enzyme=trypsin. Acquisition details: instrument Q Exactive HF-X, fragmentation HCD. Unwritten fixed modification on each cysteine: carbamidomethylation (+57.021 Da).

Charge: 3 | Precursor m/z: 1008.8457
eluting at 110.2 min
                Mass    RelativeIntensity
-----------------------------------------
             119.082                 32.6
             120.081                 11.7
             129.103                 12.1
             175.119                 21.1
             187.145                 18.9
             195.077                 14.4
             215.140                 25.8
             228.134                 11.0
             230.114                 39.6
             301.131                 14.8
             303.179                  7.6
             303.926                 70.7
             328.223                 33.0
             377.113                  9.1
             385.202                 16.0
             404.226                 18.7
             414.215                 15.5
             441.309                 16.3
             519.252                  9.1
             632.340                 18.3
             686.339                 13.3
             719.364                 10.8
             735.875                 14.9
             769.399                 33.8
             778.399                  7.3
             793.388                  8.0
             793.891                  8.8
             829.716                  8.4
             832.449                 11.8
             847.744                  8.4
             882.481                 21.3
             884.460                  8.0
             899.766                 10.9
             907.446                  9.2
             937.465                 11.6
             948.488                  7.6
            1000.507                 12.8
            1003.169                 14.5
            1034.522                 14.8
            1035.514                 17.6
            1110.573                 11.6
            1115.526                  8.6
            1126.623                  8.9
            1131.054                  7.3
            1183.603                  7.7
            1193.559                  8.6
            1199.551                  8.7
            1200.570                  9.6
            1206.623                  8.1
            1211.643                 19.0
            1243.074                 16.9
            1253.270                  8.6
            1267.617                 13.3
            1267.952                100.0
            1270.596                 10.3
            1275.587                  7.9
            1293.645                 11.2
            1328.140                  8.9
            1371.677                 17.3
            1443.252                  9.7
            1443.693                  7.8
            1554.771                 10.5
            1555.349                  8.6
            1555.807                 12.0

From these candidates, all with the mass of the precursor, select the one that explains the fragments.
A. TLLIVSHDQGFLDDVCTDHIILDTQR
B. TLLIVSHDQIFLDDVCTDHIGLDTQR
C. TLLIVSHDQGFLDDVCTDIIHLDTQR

Option C. Count of matched b and y ions: 18 for A, 10 for B and 20 for C.

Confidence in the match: 99%
Fragment assignments: 769.399: y6, 328.223: b3, 215.140: b2, 882.481: y7, 175.119: y1, 1211.643: b11, 187.145: a2, 404.226: y3, 632.340: y5, 1371.677: y11, 1243.074: y21^2, 441.309: b4, 385.202: y6^2, 735.875: y12^2, 1003.169: prec-NH3^3, 686.339: y11^2, 120.081: imm(F), 937.465: y24^3, 899.766: y23^3, 1554.771: b14, 907.446: b16^2, 519.252: y4, 377.113: int(CTD), 793.891: y13^2 iso1, 1199.551: y20^2, 793.388: y13^2, 303.179: y2